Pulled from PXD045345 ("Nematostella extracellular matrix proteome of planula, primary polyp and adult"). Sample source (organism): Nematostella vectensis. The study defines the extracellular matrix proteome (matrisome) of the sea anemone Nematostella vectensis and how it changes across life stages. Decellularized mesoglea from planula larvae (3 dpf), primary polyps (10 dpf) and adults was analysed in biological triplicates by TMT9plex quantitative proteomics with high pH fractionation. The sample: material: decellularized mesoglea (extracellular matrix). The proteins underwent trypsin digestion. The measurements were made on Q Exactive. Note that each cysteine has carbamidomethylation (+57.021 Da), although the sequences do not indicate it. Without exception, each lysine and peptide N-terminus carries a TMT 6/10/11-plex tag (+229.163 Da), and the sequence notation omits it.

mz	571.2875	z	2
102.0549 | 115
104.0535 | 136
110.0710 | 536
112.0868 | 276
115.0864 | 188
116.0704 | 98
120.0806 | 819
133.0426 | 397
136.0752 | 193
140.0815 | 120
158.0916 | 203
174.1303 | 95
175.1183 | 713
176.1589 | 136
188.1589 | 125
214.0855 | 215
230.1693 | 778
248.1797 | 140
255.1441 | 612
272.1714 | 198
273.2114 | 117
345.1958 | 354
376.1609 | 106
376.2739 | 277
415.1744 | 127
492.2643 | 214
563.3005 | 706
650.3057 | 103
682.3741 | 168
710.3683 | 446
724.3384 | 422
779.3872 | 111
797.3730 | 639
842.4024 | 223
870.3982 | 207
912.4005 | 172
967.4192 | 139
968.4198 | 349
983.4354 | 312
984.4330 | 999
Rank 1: DFAFCPR (confidence 99%)
Mods: only the fixed ones
Calculated monoisotopic mass: 1140.5589 Da
Precursor mass error: +1.3 ppm
Intensity explained: 58%
Cleavages seen: 6 of 6
Source protein: Uncharacterized protein (NEMVEDRAFT_v1g236584, A7RRY6)
Location: 58-64
Organism: Nematostella vectensis
Measured neutral mass: 1140.560 Da
Order taken from the database: none
What each peak is:
112.0868,imm. R-NH3
120.0806,imm. F
133.0426,imm. C(cam)
158.0916,y1-NH3
175.1183,y1
230.1693,whole tag
255.1441,y2-NH3
272.1714,y2
345.1958,b1
415.1744,y3-NH3
492.2643,b2
563.3005,b3
650.3057,y5
682.3741,a4
710.3683,b4
797.3730,y6
842.4024,a5
870.3982,b5